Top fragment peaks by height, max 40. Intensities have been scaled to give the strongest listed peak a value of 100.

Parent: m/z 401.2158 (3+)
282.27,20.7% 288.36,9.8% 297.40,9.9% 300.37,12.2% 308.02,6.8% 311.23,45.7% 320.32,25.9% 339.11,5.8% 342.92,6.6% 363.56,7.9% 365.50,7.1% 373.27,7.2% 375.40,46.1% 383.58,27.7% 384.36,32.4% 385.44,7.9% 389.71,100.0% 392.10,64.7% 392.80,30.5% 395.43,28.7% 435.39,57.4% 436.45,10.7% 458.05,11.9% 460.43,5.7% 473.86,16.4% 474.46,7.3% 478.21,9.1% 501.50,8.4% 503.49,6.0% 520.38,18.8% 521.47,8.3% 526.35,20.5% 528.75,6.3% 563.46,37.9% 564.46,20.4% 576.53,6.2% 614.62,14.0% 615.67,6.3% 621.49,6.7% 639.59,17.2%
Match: HETGTLQFIR (confidence 90%)
Modified residues: none
Chemical formula: C53H84N16O16
Calculated monoisotopic mass: 1200.6251 Da
Error: +0.4 ppm
Bond coverage: 5 of 9
Peaks accounted for: [(282.27, "y4++"), (288.36, "y2"), (311.23, "b6-H2O++"), (320.32, "b6++"), (375.40, "b7-H2O++"), (384.36, "b7++"), (389.71, "y6++"), (395.43, "parent-H2O+++"), (435.39, "y3"), (436.45, "y3 isotope"), (458.05, "b8++"), (526.35, "b5"), (563.46, "y4"), (621.49, "b6-H2O")]

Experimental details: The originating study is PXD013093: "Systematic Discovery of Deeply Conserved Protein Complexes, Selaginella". Species of origin: Selaginella moellendorffii. Experimental condition: run type: fraction series; material: green tissue; extract: native protein extract, size exclusion chromatography; fraction: SEC fraction 30. The digestion used trypsin. Acquired on Orbitrap Fusion Lumos. Fragment m/z values are accurate only to about 0.5.